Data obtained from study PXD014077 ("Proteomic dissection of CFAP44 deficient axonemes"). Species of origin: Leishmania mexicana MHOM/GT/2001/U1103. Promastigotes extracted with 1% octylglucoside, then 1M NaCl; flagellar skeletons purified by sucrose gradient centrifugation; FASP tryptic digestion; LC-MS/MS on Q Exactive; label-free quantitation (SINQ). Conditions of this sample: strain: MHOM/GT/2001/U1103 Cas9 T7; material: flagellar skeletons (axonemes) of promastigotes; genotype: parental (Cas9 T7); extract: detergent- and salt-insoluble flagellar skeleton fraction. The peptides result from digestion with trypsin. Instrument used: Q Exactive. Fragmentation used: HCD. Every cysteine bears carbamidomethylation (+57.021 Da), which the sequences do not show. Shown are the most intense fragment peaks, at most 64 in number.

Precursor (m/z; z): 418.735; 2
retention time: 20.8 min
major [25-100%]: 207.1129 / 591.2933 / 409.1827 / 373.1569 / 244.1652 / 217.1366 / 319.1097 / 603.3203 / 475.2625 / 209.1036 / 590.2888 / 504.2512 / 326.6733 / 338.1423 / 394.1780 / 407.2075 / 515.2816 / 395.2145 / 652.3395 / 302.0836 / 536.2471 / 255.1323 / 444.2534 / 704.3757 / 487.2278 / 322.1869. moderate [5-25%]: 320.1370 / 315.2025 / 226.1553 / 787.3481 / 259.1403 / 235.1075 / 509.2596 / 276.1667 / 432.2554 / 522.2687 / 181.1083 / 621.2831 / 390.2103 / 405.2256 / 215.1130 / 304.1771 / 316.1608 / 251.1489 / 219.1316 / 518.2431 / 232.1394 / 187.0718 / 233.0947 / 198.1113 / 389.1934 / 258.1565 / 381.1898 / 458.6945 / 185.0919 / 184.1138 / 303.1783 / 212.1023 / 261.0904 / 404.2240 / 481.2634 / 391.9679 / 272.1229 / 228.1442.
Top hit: AIHAEAPK
Conf.: 98%
Next best: none
PTMs: none | Molecular formula: C37H61N11O11 | Theoretical neutral mass: 835.4552 Da | Bonds covered: 4 of 7 | Order taken from the database: A1-I2, A4-E5, P7-K8
Fragment assignments: 244.17 [y2], 315.20 [y3], 515.28 [y5], 652.34 [y6], 326.67 [y6 2+], 322.19 [b3], 522.27 [b5], 226.16 [y2-H2O], 304.18 [b3-H2O], 504.25 [b5-H2O], 272.12 [int AEA], 409.18 [int HAEA]